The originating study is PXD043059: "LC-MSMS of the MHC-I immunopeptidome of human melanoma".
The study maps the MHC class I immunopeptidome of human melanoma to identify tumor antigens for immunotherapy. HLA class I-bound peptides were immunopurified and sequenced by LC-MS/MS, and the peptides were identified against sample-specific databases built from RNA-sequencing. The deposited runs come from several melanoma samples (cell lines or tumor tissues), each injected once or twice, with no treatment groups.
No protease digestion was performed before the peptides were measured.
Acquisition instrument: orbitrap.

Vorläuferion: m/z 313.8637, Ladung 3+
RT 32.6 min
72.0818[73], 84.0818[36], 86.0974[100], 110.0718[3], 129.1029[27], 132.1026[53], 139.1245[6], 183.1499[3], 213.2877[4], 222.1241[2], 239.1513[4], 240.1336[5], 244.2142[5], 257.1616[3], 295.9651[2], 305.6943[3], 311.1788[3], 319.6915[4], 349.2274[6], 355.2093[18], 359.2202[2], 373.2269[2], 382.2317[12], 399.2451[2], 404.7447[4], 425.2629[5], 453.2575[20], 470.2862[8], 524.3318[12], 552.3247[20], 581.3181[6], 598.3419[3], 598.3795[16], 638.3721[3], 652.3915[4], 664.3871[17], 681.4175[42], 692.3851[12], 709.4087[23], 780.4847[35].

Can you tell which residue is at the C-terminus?
Leucine or isoleucine, i.e. L/I.

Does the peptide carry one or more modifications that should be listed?
No modification to report.

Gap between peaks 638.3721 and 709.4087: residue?
Taking the difference yields 71.0366, in agreement with alanine (A), residue mass 71.0371.

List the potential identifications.
KQPRGAAVL - 98%

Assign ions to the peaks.
86.0974 [imm. L/I] | 72.0818 [imm. V] | 132.1026 [y1] | 681.4175 [a7] | 84.0818 [imm. K-NH3] | 709.4087 [b7] | 552.3247 [int. PRGAAV] | 453.2575 [int. PRGAA] | 355.2093 [b7^2+] | 692.3851 [b7-NH3] | 240.1336 [b2-NH3] | 239.1513 [b2-H2O] | 319.6915 [b6^2+] | 404.7447 [b8^2+] | 257.1616 [b2] | 311.1788 [b6-NH3^2+] | 638.3721 [b6]

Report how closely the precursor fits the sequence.
Theoretical m/z = 313.8627, thus error = +3.3 ppm.

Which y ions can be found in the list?
y1.